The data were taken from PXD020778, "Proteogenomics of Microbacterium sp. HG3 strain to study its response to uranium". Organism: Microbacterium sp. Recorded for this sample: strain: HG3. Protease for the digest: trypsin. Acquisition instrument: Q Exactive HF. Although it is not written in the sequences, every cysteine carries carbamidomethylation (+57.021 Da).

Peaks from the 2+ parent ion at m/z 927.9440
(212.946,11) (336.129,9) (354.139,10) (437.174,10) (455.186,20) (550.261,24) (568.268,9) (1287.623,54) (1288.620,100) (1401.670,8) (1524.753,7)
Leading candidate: TDHTLPATINDEEATAR
Chance of being right: 60%
Precursor neutral mass: 1853.873 Da
Fragment annotation: 1287.623 = y(12), 354.139 = b(3), 455.186 = b(4), 568.268 = b(5), 336.129 = b(3)-H2O, 437.174 = b(4)-H2O, 550.261 = b(5)-H2O